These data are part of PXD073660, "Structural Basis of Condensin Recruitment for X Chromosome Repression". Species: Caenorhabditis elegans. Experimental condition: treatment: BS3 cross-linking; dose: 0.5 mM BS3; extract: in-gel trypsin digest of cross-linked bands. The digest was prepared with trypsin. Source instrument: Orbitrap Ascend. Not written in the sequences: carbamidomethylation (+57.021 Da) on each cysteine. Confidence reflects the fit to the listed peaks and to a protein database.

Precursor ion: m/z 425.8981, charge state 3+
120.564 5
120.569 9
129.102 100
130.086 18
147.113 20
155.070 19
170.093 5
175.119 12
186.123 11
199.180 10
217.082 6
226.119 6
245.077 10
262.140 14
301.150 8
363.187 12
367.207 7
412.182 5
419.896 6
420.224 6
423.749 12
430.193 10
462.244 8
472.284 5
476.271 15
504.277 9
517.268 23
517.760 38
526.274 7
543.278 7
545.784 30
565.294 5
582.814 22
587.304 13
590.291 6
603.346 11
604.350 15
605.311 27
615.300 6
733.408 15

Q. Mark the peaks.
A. 147.11: y1, 262.14: y2, 363.19: y3, 476.27: y4, 605.31: y5, 733.41: y6, 367.21: y6^2, 423.75: y7^2, 545.78: y9^2, 186.12: b2, 301.15: b3, 430.19: b4, 543.28: b5, 565.29: b10^2, 129.10: y1-H2O, 130.09: y1-NH3, 587.30: y5-H2O, 412.18: b4-H2O, 419.90: p-H2O^3, 420.22: p-NH3^3, 217.08: int TD, 245.08: int DE

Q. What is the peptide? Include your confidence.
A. GKDEIKELTDK - 0.99

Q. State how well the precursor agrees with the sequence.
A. Theoretical m/z = 425.8979, thus error = +0.5 ppm.